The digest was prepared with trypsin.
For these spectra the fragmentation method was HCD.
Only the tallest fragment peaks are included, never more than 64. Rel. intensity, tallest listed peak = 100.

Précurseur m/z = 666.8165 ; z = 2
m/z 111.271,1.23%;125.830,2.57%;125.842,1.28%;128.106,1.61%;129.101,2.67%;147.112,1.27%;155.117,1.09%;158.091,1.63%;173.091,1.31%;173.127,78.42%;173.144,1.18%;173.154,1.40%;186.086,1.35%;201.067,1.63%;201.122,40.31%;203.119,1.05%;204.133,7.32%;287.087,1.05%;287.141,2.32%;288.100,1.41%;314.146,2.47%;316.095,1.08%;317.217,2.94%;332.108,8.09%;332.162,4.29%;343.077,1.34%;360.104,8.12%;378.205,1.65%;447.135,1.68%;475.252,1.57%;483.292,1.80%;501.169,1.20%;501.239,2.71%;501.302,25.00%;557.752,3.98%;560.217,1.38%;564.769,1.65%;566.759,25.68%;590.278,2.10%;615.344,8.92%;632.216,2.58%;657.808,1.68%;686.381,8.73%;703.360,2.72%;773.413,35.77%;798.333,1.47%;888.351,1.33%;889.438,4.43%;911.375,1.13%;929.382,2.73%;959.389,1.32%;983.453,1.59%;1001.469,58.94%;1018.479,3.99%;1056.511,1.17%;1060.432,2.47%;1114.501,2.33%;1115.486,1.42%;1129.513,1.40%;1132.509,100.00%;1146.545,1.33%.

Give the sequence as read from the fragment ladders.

The neutral mass calculated from the precursor m/z 666.8165 and charge 2+ is 1331.618 Da.

y ions: C-terminus first, starting mass water plus a proton (19.018):
y1 147.112: +128.094 = K
y2 204.133: +57.021 = G
y3 317.217: +113.084 = L/I
y5 501.302: +184.085 = a gap (could be P + S, in either order)
y6 615.344: +114.042 = N
y7 686.381: +71.037 = A
y8 773.413: +87.032 = S
y9 1001.469: +228.056 = C(+125.05)
y10 1132.509: +131.040 = M
MH+ - last y ion: 200.12 = a gap (could be L/I + S, or T + V, in either order)

The b series is read from the N-terminus and starts from a proton (1.007):
b2 201.122: +200.115 = a gap (could be L/I + S, or T + V, in either order)
b3 332.162: +131.040 = M
b4 560.217: +228.055 = C(+125.05)
b? 929.382: +369.165 = an unresolved gap

b 929.382 plus y 501.302 differs from the neutral mass plus two protons by 97.05 = P
b 929.382 plus y 317.217 differs from the neutral mass plus two protons by 87.03 = S

These steps get as far as [200.115]MC(+125.05)SANPSLGK, leaving the gaps open. I and L are not distinguished.

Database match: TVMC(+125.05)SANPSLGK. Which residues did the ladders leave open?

200.115 Da is TV, whose residues add up to 200.116.
Its calculated mass is 1331.621 Da, and the precursor gives 1331.618.

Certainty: almost certain
Identified fragments: y1-H2O+ at 129.101; y1+ at 147.112; a2+ at 173.127; b2+ at 201.122; y2+ at 204.133; internal C(+125.05)S-CO at 288.100; internal C(+125.05)S at 316.095; y3+ at 317.217; internal MC(+125.05)-CO at 332.108; b3+ at 332.162; internal MC(+125.05) at 360.104; y8-H2O++ at 378.205; internal MC(+125.05)S at 447.135; y5-H2O+ at 483.292; y9++ at 501.239; y5+ at 501.302; y10-H2O++ at 557.752; b4+ at 560.217; y10++ at 566.759; y6+ at 615.344; precursor-H2O++ at 657.808; y7+ at 686.381; y8+ at 773.413; b8-H2O+ at 911.375; b8+ at 929.382; y9-H2O+ at 983.453; y9+ at 1001.469; y10-H2O+ at 1114.501; y10-NH3+ at 1115.486; y10+ at 1132.509
Likely also present: NAQEWLDAGAEK, 2+, precursor 666.31. Ions: b2+ at 186.086; b3+ at 314.146; y5+ at 475.252; y6+ at 590.278; y7+ at 703.360; y8+ at 889.438; y9+ at 1018.479; y10+ at 1146.545